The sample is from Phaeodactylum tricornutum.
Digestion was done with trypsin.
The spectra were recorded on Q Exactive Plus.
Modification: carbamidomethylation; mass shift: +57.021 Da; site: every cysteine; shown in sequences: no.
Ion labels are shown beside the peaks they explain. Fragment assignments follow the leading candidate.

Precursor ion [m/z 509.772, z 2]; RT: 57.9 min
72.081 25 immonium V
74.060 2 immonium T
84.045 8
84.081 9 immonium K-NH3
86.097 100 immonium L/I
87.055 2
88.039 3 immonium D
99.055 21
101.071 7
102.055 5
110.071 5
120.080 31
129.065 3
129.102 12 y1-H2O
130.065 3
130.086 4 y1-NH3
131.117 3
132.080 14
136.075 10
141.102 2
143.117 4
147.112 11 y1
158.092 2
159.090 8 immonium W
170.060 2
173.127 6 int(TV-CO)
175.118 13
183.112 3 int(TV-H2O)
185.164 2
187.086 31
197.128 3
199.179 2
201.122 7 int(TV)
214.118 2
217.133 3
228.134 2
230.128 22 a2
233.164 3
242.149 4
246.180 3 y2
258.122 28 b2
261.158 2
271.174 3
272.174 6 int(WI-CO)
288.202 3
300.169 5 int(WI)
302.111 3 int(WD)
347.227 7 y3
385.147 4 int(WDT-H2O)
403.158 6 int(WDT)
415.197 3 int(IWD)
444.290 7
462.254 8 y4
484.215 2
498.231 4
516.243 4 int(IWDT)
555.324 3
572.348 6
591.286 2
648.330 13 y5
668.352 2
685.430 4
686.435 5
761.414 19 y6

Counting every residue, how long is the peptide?
Length: 8 residues.

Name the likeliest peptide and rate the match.
1) AWIWDTVK	99%

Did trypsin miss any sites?
It has none.

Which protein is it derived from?
Methyltransferase domain-containing protein (PTTT1_LOCUS52048, A0A8J9TZB9), residues 145 to 152.

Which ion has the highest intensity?
The annotation at m/z 86.097 is immonium L/I, which stands for the immonium ion of leucine or isoleucine.